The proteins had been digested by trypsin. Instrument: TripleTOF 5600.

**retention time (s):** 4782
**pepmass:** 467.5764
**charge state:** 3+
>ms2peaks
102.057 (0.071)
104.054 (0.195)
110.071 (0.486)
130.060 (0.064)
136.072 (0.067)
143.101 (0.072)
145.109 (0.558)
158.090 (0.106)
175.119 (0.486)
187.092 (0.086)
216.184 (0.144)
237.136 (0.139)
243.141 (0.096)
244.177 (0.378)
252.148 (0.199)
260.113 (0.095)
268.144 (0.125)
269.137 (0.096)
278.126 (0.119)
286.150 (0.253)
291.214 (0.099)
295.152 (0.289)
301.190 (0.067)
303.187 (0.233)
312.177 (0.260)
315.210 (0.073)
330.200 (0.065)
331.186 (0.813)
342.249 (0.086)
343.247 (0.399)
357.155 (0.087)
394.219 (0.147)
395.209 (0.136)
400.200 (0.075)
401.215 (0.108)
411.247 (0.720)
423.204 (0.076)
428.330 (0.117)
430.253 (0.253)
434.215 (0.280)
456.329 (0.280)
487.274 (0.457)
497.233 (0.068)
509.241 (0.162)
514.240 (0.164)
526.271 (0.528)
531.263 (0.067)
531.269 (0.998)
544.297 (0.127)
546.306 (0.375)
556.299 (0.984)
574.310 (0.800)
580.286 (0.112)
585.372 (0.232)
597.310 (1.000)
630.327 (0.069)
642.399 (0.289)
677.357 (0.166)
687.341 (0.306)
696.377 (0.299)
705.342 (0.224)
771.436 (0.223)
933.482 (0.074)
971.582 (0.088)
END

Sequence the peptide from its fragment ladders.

A neutral mass of 1399.707 Da follows from the precursor at m/z 467.5764 with charge 3+.

Reading the y ions from the C-terminus, with water plus a proton (19.018) as the start:
y1 175.119: +156.101 = R
y2 312.177: +137.058 = H
y3 411.247: +99.070 = V
y4 526.271: +115.024 = D
y5 597.310: +71.039 = A
y6 696.377: +99.067 = V
Taking the last y ion from MH+ leaves 704.34 = a gap that this step does not resolve

The b-ion series, read from the N-terminus, with a start of 1.007 (one proton):
b1 331.186: +330.179 = W with the terminal +144.10
b2 430.253: +99.067 = V
b3 487.274: +57.021 = G
b4 574.310: +87.036 = S
b5 705.342: +131.032 = M

The match is the peptide [iTRAQ4plex]-WVGSMVADVHR. Its calculated mass is 1399.715 Da.

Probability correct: 99%
Peak assignments: 104.054 is imm. M, 110.071 is imm. H, 145.109 is intact tag, 158.090 is y1-NH3, 175.119 is y1, 237.136 is internal VH, 295.152 is y2-NH3, 312.177 is y2, 331.186 is b1, 394.219 is y3-NH3, 411.247 is y3, 430.253 is b2, 487.274 is b3, 509.241 is y4-NH3, 526.271 is y4, 556.299 is b4-H2O, 574.310 is b4, 580.286 is y5-NH3, 597.310 is y5, 677.357 is a5, 687.341 is b5-H2O, 696.377 is y6, 705.342 is b5